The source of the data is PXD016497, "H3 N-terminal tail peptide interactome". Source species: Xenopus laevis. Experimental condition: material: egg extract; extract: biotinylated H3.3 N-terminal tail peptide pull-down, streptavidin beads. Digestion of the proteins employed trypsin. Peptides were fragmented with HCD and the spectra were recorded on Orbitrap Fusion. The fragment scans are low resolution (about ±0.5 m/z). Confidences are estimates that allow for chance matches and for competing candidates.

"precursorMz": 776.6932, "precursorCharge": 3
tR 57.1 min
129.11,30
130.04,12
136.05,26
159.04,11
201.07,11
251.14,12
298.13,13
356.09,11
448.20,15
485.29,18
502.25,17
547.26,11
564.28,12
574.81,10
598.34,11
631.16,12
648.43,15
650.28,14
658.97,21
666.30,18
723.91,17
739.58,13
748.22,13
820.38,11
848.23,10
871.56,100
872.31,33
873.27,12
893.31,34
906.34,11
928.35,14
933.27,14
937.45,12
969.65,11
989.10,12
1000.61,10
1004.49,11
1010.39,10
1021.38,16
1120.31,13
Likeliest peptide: INQELYSSASDVQENMATEAK
Confidence in the match: high, 90%
Mods: none
Calculated monoisotopic mass: 2327.0587 Da
Error: -0.4 ppm
Matched intensity: 32%
Backbone bonds with an ion: 9 of 20
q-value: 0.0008
Observed mass: 2327.058 Da
Assignments: 448.20 = y4+ | 650.28 = y6+ +MA | 893.31 = y8+ +EN | 1021.38 = y9+ +Q | 356.09 = b3+ +INQ | 485.29 = b4+ +E | 598.34 = b5+ +L | 848.23 = b7+ +YS | 547.26 = b10++ +SAS | 129.11 = y1-H2O+ | 201.07 = y2-NH3+ | 820.38 = a7+ | 136.05 = imm Y